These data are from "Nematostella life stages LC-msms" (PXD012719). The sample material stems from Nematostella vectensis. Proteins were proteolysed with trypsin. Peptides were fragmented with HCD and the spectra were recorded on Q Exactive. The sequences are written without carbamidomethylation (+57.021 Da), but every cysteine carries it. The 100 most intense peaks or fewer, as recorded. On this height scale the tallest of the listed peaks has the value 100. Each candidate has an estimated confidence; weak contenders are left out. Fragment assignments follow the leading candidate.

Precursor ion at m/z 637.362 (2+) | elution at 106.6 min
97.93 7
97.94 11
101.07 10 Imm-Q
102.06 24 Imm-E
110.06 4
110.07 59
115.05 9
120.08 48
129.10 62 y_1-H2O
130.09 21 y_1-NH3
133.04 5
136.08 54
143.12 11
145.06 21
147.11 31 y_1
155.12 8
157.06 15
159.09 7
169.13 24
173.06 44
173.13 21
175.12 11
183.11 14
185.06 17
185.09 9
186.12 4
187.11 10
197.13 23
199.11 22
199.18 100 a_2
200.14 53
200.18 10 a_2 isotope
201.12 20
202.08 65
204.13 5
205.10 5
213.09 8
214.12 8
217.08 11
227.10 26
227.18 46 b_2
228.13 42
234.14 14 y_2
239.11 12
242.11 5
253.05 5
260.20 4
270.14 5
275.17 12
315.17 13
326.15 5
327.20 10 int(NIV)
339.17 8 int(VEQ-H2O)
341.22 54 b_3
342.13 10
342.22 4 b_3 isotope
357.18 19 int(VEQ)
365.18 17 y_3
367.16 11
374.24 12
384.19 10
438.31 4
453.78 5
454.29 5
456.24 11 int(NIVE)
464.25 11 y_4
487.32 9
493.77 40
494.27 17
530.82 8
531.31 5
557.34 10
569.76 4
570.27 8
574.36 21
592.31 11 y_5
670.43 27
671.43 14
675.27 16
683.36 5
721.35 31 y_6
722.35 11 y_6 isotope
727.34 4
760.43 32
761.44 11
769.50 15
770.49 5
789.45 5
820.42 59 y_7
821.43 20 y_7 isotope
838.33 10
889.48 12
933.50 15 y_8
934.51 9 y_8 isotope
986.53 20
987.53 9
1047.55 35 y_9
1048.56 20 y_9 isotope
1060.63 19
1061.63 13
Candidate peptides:
1. LLNIVEQVMSK: very high, 99%
Modified residues: none
Formula: C56H100N14O17S
Theoretical neutral mass: 1272.7112 Da
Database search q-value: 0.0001
Source protein: 2-hydroxyacyl-CoA lyase 2 (NEMVEDRAFT_v1g131401, A7STP8)
Position in protein: 405-415
Precursor neutral mass: 1272.709 Da
Probably co-isolated: SNLSIGFVNIKPVLPGHVLVSPVR, 4+, precursor 636.37. Ions: y_1 = 175.12; b_2 = 202.08; b_3 = 315.17; y_5 = 557.34; y_6 = 670.43; y_7 = 769.50; y_10 = 1060.63